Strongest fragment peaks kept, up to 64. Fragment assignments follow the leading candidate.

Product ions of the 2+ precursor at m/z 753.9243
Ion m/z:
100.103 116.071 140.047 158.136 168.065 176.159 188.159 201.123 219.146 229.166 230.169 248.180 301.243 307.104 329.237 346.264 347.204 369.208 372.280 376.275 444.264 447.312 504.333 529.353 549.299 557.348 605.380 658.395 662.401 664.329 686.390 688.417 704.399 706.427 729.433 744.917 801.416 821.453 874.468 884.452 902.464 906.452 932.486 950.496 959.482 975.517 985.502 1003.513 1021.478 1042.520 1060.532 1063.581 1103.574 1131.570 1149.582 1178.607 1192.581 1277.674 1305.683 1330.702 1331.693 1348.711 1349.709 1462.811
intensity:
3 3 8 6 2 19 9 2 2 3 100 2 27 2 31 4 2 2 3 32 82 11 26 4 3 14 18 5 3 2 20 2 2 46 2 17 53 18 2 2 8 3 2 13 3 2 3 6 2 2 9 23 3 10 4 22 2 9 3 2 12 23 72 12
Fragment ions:
376.28,y1 +K(+229.16)
447.31,y2 +A
504.33,y3 +G
605.38,y4 +T
706.43,y5 +T
821.45,y6 +D
950.50,y7 +E
1063.58,y8 +L
1178.61,y9 +D
329.24,b1 +(+229.16)-V
444.26,b2 +D
557.35,b3 +L
686.39,b4 +E
801.42,b5 +D
902.46,b6 +T
1003.51,b7 +T
1060.53,b8 +G
1131.57,b9 +A
688.42,y5-H2O
932.49,y7-H2O
884.45,b6-H2O
985.50,b7-H2O
1042.52,b8-H2O
301.24,a1
529.35,a3
658.40,a4
874.47,a6
975.52,a7
1103.57,a9
744.92,parent-H2O^2+
230.17,cleaved tag
Candidate: (+229.16)-VDLEDTTGAK(+229.16)
Confidence: firm, 99%
PTMs: a TMT 6/10/11-plex tag on the N-terminus and a TMT 6/10/11-plex tag on K10; Elemental formula: C59[13C]8H113N13[15N]2O23; Intensity explained: 73%; Species: Nematostella vectensis; Observed mass: 1505.834 Da; Residues whose order the peaks leave open: none

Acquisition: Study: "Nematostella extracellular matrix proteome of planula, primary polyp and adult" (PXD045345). Sample: Nematostella vectensis. Recorded for this sample: material: decellularized mesoglea (extracellular matrix). For digestion, trypsin was used. Acquired on Q Exactive.